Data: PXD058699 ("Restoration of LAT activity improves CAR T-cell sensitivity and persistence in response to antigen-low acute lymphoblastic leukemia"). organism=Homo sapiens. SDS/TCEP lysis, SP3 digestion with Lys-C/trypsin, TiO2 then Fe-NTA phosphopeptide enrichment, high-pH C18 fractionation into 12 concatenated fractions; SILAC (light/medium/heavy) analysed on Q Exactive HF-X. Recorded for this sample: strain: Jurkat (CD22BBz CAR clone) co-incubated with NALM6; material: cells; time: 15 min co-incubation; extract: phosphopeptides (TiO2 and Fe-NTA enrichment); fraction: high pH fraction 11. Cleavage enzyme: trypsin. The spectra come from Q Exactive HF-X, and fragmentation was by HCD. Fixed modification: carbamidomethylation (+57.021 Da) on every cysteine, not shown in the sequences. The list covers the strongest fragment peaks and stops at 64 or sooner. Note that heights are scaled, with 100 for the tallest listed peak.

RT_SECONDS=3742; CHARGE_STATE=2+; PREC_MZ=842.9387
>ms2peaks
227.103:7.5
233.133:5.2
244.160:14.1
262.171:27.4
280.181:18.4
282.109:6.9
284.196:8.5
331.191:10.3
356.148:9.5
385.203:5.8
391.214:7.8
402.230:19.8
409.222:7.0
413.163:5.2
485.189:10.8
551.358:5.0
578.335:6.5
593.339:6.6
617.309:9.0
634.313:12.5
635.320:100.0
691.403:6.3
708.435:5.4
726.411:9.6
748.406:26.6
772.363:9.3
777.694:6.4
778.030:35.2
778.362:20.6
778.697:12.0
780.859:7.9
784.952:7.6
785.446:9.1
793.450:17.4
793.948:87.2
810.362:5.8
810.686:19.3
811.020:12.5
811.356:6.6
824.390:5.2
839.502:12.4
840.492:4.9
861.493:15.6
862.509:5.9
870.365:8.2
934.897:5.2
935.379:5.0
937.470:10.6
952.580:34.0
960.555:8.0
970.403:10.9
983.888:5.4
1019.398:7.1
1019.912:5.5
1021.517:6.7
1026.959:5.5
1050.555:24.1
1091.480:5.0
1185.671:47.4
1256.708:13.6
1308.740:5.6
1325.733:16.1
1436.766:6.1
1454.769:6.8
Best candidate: K[Label:2H(4)]ES[Phospho]APQVLLPEEEK[Label:2H(4)]
Estimated confidence: very strong
Modifications: a SILAC label on K1, phosphorylation on S3 and a SILAC label on K14; Chemical formula: C70H110[2H]8N17O28P; Precursor mass error: +3.4 ppm
Matched peaks: [(227.103, "PE internal"), (244.160, "b2-18"), (262.171, "b2"), (280.181, "y2"), (331.191, "b3-98"), (356.148, "PEE internal"), (391.214, "y3-18"), (402.230, "b4-98"), (409.222, "y3"), (485.189, "PEEE internal"), (551.358, "PQVLL internal"), (593.339, "y10^2"), (617.309, "y5-18"), (635.320, "y5"), (726.411, "b7-98"), (748.406, "y6"), (793.948, "p-98^2"), (824.390, "b7"), (839.502, "b8-98"), (861.493, "y7"), (937.470, "b8"), (952.580, "b9-98"), (960.555, "y8"), (1050.555, "b9"), (1185.671, "y10"), (1256.708, "y11"), (1325.733, "y12-98"), (1436.766, "b13-98"), (1454.769, "y13-98")]